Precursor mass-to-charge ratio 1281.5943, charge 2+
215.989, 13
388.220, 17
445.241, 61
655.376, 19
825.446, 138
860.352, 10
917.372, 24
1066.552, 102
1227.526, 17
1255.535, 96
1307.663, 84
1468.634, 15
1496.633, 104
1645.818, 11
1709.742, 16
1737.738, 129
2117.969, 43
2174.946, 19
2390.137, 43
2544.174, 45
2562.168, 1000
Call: GDRGESGNSGPP[Oxidation]GAP[Oxidation]GAP[Oxidation]GAP[Oxidation]GPIGPSGK (outside chance)
Identified fragments: y_4+ at 388.22, y_5+ at 445.24, y_7+ at 655.38, y_9+ at 825.45, b_9+ at 860.35, b_10+ at 917.37, y_12+ at 1066.55, b_14+ at 1255.54, y_15+ at 1307.66, a_17+ at 1468.63, b_17+ at 1496.63, y_19+ at 1645.82, a_20+ at 1709.74, b_20+ at 1737.74, b_24+ at 2117.97, y_27+ at 2390.14

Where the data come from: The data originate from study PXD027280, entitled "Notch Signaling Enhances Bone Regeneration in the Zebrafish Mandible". The sample derives from Danio rerio. Experimental condition: material: regenerating mandible tissue. The enzyme used for digestion was trypsin. MS/MS acquired on Q Exactive HF. Peaks come from MaxQuant's processed lists, in which most multiply charged fragments are given as 1+.